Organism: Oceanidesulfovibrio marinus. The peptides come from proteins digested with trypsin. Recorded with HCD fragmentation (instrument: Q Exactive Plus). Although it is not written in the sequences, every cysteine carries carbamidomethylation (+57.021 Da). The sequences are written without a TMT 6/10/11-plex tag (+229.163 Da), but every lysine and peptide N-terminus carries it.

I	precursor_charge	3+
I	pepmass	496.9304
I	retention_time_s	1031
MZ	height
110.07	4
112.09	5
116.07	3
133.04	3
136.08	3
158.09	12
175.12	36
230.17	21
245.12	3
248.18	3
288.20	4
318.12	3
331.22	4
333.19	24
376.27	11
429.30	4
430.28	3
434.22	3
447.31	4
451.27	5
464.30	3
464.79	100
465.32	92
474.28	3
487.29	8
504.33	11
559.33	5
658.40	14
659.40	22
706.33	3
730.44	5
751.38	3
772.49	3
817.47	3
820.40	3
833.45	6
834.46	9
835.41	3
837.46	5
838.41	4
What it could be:
- VYSDGSM(+15.99)GAK (prob. 90%)
PTMs: oxidation on M7
Theoretical neutral mass: 1487.7696 Da
Mass error: -0.1 ppm
Intensity explained: 15%
Precursor neutral mass: 1487.769 Da
Residues the ladder does not order: V1-G5
Annotation:
230.17,intact tag
504.33,y3
376.27,y1
838.41,b6
447.31,y2
429.30,y2-H2O
820.40,b6-H2O
430.28,y2-NH3
751.38,b5
136.08,immonium Y